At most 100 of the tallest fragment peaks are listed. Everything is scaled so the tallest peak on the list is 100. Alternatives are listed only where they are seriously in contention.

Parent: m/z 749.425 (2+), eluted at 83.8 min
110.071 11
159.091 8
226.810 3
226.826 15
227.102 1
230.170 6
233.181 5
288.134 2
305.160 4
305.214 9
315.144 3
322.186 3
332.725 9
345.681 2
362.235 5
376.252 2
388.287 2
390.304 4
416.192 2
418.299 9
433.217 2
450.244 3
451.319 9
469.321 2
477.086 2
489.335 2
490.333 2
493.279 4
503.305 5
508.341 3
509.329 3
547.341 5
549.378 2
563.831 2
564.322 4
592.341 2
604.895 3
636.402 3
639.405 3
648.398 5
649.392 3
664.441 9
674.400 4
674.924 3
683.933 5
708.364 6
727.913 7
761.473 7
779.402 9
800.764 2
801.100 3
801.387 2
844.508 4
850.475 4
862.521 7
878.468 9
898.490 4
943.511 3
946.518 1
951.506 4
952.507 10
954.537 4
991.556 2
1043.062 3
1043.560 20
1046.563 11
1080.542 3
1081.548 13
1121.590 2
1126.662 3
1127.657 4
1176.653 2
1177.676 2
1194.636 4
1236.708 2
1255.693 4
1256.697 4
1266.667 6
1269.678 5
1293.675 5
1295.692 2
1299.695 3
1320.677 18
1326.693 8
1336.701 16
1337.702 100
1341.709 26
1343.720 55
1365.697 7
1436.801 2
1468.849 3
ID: (+304.21)-LETLTWQFR
Confidence: highly likely, 90%
Annotated peaks:
mz,ion
159.091,imm(W)
305.160,y2-17
305.214,tag ion
322.186,y2
390.304,a1
418.299,b1
433.217,y3-17
450.244,y3
547.341,b2
648.398,b3
761.473,b4
844.508,b5-18
862.521,b5
951.506,y7
1080.542,y8
1176.653,b7

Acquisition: The proteins had been digested by trypsin. These spectra were measured on Orbitrap Fusion Lumos.